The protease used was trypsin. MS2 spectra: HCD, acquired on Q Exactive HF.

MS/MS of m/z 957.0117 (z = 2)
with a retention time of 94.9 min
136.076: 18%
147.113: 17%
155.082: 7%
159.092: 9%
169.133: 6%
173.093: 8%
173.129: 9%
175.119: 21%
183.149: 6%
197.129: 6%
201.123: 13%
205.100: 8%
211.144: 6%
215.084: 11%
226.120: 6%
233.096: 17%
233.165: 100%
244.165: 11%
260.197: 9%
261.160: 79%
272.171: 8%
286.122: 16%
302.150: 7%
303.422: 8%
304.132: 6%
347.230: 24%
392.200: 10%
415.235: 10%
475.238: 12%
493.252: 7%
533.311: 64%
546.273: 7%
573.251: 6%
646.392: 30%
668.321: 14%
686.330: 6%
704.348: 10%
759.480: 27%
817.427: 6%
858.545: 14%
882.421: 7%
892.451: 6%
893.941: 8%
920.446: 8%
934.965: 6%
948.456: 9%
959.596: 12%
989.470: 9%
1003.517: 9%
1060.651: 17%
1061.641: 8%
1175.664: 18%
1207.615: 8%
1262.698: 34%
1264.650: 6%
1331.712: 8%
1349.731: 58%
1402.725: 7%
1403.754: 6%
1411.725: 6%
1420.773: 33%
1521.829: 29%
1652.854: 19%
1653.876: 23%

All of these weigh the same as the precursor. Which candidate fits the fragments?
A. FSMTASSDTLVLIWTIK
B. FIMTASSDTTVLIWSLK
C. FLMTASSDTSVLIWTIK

Choice B, FIMTASSDTTVLIWSLK. b and y ions matched to peaks: 2 for A, 18 for B and 13 for C.

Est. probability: 0.99
Peak annotations:
ion	m/z
y1	147.113
y2	260.197
y3	347.230
y4	533.311
y5	646.392
y6	759.480
y7	858.545
y8	959.596
y9	1060.651
y10	1175.664
y11	1262.698
y12	1349.731
y13	1420.773
y14	1521.829
y15	1652.854
b2	261.160
b3	392.200
b4	493.252
y12-H2O	1331.712
y13-NH3	1403.754
b4-H2O	475.238
b5-H2O	546.273
a2	233.165
internal TA-H2O	155.082
internal TA	173.093
internal TV-CO	173.129
internal TV	201.123
internal MT-CO	205.100
internal MT-H2O	215.084
internal MT	233.096
internal MTA-H2O	286.122
internal MTA	304.132
immonium W	159.092